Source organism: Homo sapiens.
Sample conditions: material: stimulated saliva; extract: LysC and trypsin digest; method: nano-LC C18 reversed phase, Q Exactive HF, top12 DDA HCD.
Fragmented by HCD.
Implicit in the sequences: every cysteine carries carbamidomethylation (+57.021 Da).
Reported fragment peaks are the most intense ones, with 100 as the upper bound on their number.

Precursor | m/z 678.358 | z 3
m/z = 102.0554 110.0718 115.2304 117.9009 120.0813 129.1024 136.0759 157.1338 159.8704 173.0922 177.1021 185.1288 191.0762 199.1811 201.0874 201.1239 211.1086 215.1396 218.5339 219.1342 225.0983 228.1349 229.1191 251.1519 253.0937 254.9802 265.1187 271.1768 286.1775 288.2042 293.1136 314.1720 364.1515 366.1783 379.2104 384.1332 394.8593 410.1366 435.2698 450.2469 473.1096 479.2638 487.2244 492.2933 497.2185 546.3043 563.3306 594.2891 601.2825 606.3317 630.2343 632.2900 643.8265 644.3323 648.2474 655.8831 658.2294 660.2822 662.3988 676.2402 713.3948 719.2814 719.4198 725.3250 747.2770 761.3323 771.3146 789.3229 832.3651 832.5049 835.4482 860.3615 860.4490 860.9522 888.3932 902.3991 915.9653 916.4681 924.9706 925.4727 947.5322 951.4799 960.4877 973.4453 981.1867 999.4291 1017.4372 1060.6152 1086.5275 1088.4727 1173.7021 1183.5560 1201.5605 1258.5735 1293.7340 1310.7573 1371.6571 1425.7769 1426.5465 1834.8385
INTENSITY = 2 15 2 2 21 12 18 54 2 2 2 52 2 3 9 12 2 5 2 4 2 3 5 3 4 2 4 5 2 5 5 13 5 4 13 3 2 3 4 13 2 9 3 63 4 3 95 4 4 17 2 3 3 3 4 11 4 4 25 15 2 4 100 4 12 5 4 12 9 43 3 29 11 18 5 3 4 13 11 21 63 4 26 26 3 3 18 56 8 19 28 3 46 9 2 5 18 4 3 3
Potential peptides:
1. IAEYMN[+0.9840]HLIDIGVAGFRL: 50%
2. IAEYMN[+0.9840]HLIDIGVAGFRI: 50%
Observed mass: 2032.052 Da
Fragment assignments under the best match: y7 (719.4198); y5 (563.3306); y4 (492.2933); y9 (947.5322); y10 (1060.6152); a2 (157.1338); b2 (185.1288); b10 (1201.5605); y8 (832.5049); b7 (860.3615); y11 (1173.7021); b8 (973.4453); y17++ (960.4877); y6 (662.3988); y16++ 13C (925.4727); imm(F) (120.0813); y15++ 13C (860.9522); imm(Y) (136.0759); b12 (1371.6571); imm(H) (110.0718); b3 (314.1720); int(ID-CO) (201.1239); y12++ (655.8831); y16++ (924.9706); y15++ (860.4490); int(N[+0.9840]HLI) (479.2638); a7 (832.3651); int(AE) (201.0874); b9 (1086.5275); int(AEY) (364.1515); int(ID) (229.1191); int(EY) (293.1136); y2-NH3 (271.1768); y12 (1310.7573); y2 (288.2042); y16-H2O++ (915.9653); b10++ (601.2825); int(N[+0.9840]H) (253.0937); int(MN[+0.9840]HL) (497.2185); y13 (1425.7769); y3 (435.2698); int(N[+0.9840]HL) (366.1783); b17++ (951.4799); int(EY-CO) (265.1187); int(MN[+0.9840]H) (384.1332); int(HL) (251.1519); b10-H2O (1183.5560); y5-NH3 (546.3043); b8++ (487.2244); int(YMN[+0.9840]) (410.1366); int(GVA) (228.1349); y13++ (713.3948); y12-NH3 (1293.7340); int(N[+0.9840]H-CO) (225.0983); int(AE-CO) (173.0922); a3 (286.1775); imm(E) (102.0554)